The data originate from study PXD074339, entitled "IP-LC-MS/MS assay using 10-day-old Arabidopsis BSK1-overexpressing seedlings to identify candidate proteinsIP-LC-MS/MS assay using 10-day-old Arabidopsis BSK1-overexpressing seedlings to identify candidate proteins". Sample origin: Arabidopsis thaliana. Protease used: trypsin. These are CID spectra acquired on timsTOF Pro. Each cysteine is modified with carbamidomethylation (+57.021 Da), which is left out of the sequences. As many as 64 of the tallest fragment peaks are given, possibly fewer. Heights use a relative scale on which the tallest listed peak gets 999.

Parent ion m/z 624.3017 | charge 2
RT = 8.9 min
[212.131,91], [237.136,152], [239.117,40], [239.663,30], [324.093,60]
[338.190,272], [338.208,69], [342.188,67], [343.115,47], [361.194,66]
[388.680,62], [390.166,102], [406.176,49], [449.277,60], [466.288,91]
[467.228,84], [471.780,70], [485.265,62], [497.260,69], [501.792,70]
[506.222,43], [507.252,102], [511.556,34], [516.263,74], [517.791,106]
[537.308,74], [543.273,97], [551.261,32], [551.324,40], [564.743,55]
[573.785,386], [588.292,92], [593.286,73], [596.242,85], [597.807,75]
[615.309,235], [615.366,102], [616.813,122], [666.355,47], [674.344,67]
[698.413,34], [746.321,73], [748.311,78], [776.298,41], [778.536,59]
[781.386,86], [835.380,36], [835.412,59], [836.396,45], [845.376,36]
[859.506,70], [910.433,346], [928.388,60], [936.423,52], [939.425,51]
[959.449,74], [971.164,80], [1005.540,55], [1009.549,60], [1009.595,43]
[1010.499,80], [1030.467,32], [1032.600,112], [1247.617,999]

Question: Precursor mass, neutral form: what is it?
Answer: M = (m/z − 1.00728) × 2 = 1246.589 Da.

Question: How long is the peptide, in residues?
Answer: Number of residues: 10.

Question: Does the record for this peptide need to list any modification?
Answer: Negative.

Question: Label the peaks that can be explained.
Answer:
ion	m/z
b2	239.117
b3	338.190
b4	467.228
b9^2+	551.261
y4	551.324
y9^2+	573.785
p-18^2+	615.309
y5	666.355
y6	781.386
y7	910.433
b8-18	936.423

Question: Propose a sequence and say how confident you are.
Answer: THVEDDKEFK [almost certain, 99%]

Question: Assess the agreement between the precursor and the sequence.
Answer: The theoretical m/z is 624.2988, which gives an error of +4.7 ppm.

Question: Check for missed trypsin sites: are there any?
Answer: Missed after K7; count 1.